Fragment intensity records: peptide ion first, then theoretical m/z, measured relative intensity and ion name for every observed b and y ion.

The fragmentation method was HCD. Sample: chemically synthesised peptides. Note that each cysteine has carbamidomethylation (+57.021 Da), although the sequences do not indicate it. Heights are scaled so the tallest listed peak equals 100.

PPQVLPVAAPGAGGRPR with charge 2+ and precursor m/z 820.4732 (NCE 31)
175.119  13.7 y1
195.113  5.2 b2
272.172  13.8 y2
323.171  35.1 b3
422.240  62.7 b4
535.324  71.2 b5
553.315  10.9 y12++
609.857  6.2 y13++
632.377  3.1 b6
659.391  2.4 y14++
670.374  2.4 y7
723.420  13.9 y15++
731.445  3.4 b7
767.427  24.3 y8
771.947  56.5 y16++
802.482  3.6 b8
838.464  9.4 y9
873.519  5.4 b9
909.501  11.6 y10
1008.570  5.1 y11
1105.623  100.0 y12
1218.707  16.0 y13
1317.775  7.3 y14
1368.775  4.5 b15
1445.833  4.4 y15

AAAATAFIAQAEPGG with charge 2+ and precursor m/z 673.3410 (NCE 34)
133.061  5.6 y2
143.081  6.4 b2
214.119  8.9 b3
230.114  100.0 y3
285.156  3.4 b4
359.156  1.6 y4
386.203  5.4 b5
457.241  5.7 b6
604.309  8.9 b7
717.393  5.2 b8
788.430  1.9 b9
916.489  1.5 b10
987.526  2.2 b11

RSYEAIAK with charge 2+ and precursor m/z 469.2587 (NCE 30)
147.113  59.9 y1
218.150  62.4 y2
268.627  1.3 b4++
304.145  5.6 b5++
331.234  4.1 y3
360.687  2.4 b6++
402.271  8.5 y4
407.204  1.7 b3
536.246  23.5 b4
607.283  100.0 b5
720.367  83.1 b6
781.409  1.8 y7
791.405  62.3 b7

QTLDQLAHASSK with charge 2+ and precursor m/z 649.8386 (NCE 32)
147.113  24.2 y1
230.114  38.5 b2
234.145  32.4 y2
321.177  52.2 y3
343.198  6.4 b3
392.214  62.3 y4
421.230  9.5 y8++
458.225  21.7 b4
478.743  18.1 y9++
529.273  79.9 y5
535.285  18.1 y10++
576.786  8.8 b11++
585.809  14.0 y11++
600.310  100.0 y6
699.367  1.1 b6
713.394  55.3 y7
770.404  1.7 b7
841.453  34.6 y8
907.463  2.7 b8
956.480  65.9 y9
978.500  2.3 b9
1065.532  2.8 b10
1069.564  55.0 y10
1152.564  4.8 b11
1170.611  11.3 y11

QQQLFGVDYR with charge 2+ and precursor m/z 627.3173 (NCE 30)
175.119  10.2 y1
257.124  19.5 b2
338.182  44.1 y2
385.183  9.3 b3
453.209  20.8 y3
498.267  3.2 b4
552.278  9.8 y4
609.299  100.0 y5
645.336  1.0 b5
756.367  98.2 y6
869.452  42.8 y7
997.510  39.6 y8
1125.569  1.2 y9

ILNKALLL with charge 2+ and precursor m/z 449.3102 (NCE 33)
132.102  45.1 y1
227.175  33.1 b2
245.186  17.4 y2
270.679  1.6 b5++
327.221  1.9 b6++
341.218  18.7 b3
469.313  19.0 b4
540.350  100.0 b5
557.402  11.4 y5
653.434  76.3 b6
671.445  34.7 y6
766.519  9.5 b7
784.529  16.2 y7

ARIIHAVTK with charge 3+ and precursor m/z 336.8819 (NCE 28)
147.113  17.8 y1
228.146  19.9 b2
248.160  40.6 y2
278.166  8.2 y5++
296.190  100.0 b5++
331.708  69.9 b6++
341.230  21.8 b3
347.229  13.2 y3
381.243  15.6 b7++
418.266  37.1 y4
454.314  75.7 b4
591.373  17.7 b5
662.410  14.0 b6

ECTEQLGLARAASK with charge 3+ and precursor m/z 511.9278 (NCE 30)
147.113  15.9 y1
234.145  17.6 y2
290.081  13.5 b2
302.182  7.0 y6++
358.724  6.7 y7++
376.219  3.7 y4
387.235  56.3 y8++
443.777  53.9 y9++
507.806  57.7 y10++
572.328  51.4 y11++
603.357  6.4 y6
622.852  100.0 y12++
702.867  8.7 y13++
716.441  5.6 y7
773.463  25.8 y8
886.547  9.5 y9

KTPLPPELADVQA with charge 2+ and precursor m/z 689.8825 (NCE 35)
218.114  75.9 y2
230.150  21.3 b2
317.182  7.4 y3
317.700  2.4 b6++
327.203  7.8 b3
382.221  5.5 b7++
438.763  13.3 b8++
440.287  84.0 b4
474.282  15.2 b9++
531.795  15.6 b10++
537.340  10.7 b5
581.329  16.0 b11++
645.359  7.1 b12++
763.435  36.1 b7
842.425  6.2 y8
876.519  20.0 b8
939.478  56.9 y9
947.556  14.8 b9
1062.583  100.0 b10
1161.651  41.5 b11

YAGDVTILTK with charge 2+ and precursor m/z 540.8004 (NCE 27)
147.113  2.2 y1
235.108  39.6 b2
248.160  4.8 y2
292.129  4.0 b3
337.726  0.2 y6++
361.245  6.7 y3
407.156  5.6 b4
459.269  0.8 y9++
474.329  2.7 y4
506.225  1.5 b5
575.376  12.3 y5
607.272  0.2 b6
674.445  10.1 y6
720.356  0.6 b7
789.472  7.1 y7
833.440  0.2 b8
846.493  100.0 y8
917.530  33.7 y9

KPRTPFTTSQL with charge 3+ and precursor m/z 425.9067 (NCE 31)
132.102  100.0 y1
290.682  6.1 b5++
364.216  19.0 b6++
414.740  33.8 b7++
465.264  38.2 b8++
508.780  40.1 b9++
727.425  27.2 b6
828.473  16.6 b7
1016.552  10.2 b9

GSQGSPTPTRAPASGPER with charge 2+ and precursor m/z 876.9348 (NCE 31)
175.119  100.0 y1
458.236  23.3 y4
545.268  14.1 y5
569.802  36.8 y11++
668.852  29.2 y13++
712.368  15.8 y14++
713.358  43.1 y7
784.395  48.0 y8
813.374  32.9 b9
969.475  25.9 b10
1040.512  17.7 b11
1208.602  16.1 b13
1295.634  17.2 b14
1352.655  18.1 b15
1578.751  89.4 b17

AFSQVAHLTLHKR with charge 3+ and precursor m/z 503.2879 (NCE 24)
175.119  3.8 y1
219.113  14.5 b2
306.145  1.7 b3
440.273  1.3 y3
452.777  2.4 y7++
488.296  8.3 y8++
537.830  11.0 y9++
553.357  1.2 y4
601.859  8.3 y10++
645.375  100.0 y11++
654.405  1.7 y5
718.910  5.5 y12++
767.489  1.8 y6
904.548  1.6 y7